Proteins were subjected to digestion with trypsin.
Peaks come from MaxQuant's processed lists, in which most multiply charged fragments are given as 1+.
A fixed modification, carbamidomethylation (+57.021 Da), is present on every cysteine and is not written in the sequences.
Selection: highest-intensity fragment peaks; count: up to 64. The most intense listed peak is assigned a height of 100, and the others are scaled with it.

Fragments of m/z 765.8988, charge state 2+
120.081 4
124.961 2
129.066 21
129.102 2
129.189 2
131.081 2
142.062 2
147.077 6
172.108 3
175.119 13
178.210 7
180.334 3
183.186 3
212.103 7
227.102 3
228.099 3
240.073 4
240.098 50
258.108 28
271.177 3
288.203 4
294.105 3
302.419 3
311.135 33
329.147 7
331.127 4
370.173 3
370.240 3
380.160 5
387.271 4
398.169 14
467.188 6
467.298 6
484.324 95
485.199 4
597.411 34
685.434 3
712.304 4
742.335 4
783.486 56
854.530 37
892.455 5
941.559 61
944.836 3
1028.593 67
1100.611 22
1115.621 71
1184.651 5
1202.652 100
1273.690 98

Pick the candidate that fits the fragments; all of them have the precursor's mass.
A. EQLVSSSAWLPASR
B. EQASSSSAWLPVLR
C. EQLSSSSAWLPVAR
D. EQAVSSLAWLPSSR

B: EQASSSSAWLPVLR.

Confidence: very strong, 99%
Assignments: y1 = 175.119, y2 = 288.203, y3 = 387.271, y4 = 484.324, y5 = 597.411, y6 = 783.486, y7 = 854.530, y8 = 941.559, y9 = 1028.593, y10 = 1115.621, y11 = 1202.652, y12 = 1273.690, b2 = 258.108, b3 = 329.147, y2-NH3 = 271.177, y3-NH3 = 370.240, y4-NH3 = 467.298, y11-H2O = 1184.651, b2-H2O = 240.098, b3-H2O = 311.135, b4-H2O = 398.169, b5-H2O = 485.199